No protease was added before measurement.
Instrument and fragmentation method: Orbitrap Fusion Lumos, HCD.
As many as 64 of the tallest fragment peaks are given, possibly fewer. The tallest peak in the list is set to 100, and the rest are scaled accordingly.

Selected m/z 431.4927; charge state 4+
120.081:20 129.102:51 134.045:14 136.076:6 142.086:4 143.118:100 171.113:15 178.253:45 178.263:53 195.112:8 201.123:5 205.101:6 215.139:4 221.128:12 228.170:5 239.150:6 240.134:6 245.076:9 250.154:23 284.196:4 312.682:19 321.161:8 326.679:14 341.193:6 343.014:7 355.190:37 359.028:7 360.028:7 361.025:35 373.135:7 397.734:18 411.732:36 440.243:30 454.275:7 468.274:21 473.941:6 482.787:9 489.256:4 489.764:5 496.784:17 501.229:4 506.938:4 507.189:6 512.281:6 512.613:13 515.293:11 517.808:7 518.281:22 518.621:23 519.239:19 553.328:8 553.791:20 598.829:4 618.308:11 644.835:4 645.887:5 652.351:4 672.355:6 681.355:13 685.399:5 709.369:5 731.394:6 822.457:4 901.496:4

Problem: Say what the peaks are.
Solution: 134.045 y1 +D, 519.239 y4 +KQE, 618.308 y5 +V, 731.394 y6 +L, 901.496 y8 +GL, 518.281 y14^3, 171.113 b2 +GI, 685.399 b7, 822.457 b8 +H, 411.732 b8^2, 440.243 b9^2 +G, 496.784 b10^2 +L, 553.328 b11^2 +L, 245.076 y2-H2O, 373.135 y3-H2O, 501.229 y4-H2O, 143.118 a2, 284.196 int GLL, 518.621 y14^3 13C

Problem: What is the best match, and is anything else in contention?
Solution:
1. GIVRTGTHGLLVKQED: 99%

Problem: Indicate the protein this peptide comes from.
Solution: Alpha-2-macroglobulin (A2M, P01023), residues 504 to 519.

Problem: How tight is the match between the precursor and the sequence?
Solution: That is an error of -0.4 ppm, since the calculated m/z is 431.4929.